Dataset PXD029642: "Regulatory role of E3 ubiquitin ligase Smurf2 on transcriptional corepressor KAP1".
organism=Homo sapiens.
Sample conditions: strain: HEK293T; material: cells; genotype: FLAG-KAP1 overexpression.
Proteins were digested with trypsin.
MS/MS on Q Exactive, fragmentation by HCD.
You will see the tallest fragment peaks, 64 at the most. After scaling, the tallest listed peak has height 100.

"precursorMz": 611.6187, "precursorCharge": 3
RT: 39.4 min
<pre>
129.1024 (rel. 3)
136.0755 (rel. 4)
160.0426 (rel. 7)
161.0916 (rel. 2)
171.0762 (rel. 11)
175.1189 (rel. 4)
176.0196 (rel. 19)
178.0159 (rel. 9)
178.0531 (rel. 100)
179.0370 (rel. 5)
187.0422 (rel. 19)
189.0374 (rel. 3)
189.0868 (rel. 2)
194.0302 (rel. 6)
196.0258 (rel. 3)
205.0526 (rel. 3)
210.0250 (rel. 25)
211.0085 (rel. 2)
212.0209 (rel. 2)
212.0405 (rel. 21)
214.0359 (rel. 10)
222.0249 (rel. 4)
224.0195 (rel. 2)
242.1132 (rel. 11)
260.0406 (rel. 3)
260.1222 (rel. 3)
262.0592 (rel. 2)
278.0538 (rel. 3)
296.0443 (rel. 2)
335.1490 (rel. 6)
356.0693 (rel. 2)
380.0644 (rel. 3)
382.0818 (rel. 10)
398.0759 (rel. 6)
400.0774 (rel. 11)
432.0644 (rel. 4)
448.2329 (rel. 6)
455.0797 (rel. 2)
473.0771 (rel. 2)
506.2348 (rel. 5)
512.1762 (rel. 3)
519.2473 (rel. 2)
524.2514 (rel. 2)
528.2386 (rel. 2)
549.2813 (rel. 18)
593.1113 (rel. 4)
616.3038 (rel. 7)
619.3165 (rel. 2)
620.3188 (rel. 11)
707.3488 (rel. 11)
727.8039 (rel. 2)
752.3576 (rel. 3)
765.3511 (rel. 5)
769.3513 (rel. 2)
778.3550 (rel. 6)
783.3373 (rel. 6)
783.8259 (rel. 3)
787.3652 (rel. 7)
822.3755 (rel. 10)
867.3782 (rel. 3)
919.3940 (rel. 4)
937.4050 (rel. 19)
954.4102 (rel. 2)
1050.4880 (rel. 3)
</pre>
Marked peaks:
161.09 → a2
171.08 → b2-H2O
175.12 → y1
189.09 → b2
242.11 → b3-H2O
260.12 → b3
335.15 → y2
448.23 → y3
528.24 → b7
549.28 → y4
620.32 → y5
707.35 → y6
765.35 → b10-H2O
778.36 → y16-H2O++
787.37 → y16++
822.38 → y7
919.39 → y8-H2O
937.41 → y8
1050.49 → y9
Shortlist:
#1 TSAPGGGPGTLDDSATIC(+57.02)R [0.99]
Modified residues: carbamidomethylation on C18
Error: -1.5 ppm
Intensity explained: 29%
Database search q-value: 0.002
From protein: Transcription intermediary factor 1-beta (TRIM28, Q13263)
Residues: 611-629
Measured neutral mass: 1831.834 Da
Cleavage: one end was not made by the enzyme
Residues the ladder does not order: T1-S2, P4-G7, P8-T10